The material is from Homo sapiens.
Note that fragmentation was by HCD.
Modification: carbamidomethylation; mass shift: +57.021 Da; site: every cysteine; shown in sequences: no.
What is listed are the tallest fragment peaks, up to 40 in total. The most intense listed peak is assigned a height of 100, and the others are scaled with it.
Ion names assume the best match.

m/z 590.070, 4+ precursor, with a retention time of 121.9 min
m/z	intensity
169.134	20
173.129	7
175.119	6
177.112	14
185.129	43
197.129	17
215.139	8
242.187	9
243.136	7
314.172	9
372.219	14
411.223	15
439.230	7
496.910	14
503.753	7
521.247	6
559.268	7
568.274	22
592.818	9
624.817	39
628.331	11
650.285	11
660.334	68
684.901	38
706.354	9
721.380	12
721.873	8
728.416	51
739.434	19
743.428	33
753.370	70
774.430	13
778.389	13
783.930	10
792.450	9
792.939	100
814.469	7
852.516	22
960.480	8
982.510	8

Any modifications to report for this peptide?
Yes, oxidation on M18.

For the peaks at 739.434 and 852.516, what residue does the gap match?
Peak-to-peak difference 113.082; matches leucine or isoleucine (L/I), residue mass 113.084.

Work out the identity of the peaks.
175.119 y1; 521.247 y4; 650.285 y5; 778.389 y6; 439.230 y7^2; 503.753 y8^2; 568.274 y9^2; 624.817 y10^2; 660.334 y11^2; 753.370 y12^2; 960.480 y16^2; 242.187 b2; 739.434 b7; 852.516 b8; 559.268 y9-H2O^2; 592.818 y10-CH4SO^2; 628.331 y11-CH4SO^2; 314.172 internal VVD; 411.223 internal PVVD

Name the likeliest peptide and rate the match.
IKPVVDSLWALEEVKEAM[Oxidation]QR
P(correct): 99%
Lower-ranked matches: n/a

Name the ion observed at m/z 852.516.
The signal at m/z 852.516 is annotated b8: the first 8 residues (IKPVVDSL), charge 1+.

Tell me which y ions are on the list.
y1, y4, y5, y6, y7, y8, y9, y10, y11, y12 and y16.

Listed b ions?
b2, b7 and b8.

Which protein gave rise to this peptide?
Synaptic vesicle membrane protein VAT-1 homolog-like (VAT1L, Q9HCJ6), residues 347 to 366.